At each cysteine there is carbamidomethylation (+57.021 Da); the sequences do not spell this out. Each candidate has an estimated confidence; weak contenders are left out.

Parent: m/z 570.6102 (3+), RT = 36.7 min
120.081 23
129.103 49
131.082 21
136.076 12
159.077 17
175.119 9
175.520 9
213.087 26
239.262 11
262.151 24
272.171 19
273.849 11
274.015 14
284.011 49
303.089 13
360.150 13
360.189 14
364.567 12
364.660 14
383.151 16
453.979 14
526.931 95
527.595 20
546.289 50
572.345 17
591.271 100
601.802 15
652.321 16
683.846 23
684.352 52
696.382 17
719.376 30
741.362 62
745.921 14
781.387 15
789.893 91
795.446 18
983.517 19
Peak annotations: 175.12 (y1) | 262.15 (y2) | 591.27 (y5) | 719.38 (y6) | 360.19 (y6++) | 546.29 (y10++) | 683.85 (y12++) | 741.36 (y13++) | 789.89 (y14++) | 526.93 (y14+++) | 601.80 (y11-NH3++) | 781.39 (y14-NH3++) | 213.09 (PD internal) | 120.08 (imm(F))
Candidate peptides:
#1 MPDFQSTALKAEESR (confidence 0.99)
PTMs: none | Chemical formula: C72H116N20O26S | Monoisotopic mass: 1708.8090 Da | Error: -0.2 ppm | Intensity explained: 55% | Bond coverage: 8 of 14 | Protein: Golgi-associated RAB2 interactor protein 2 (GARIN2, Q8N9W8) | Protein positions: 373-387 | Order taken from the database: F4-Q5, S6-L9, A11-E13

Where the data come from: The sample was taken from Homo sapiens. The protease here was trypsin. The peptide ions were fragmented by HCD.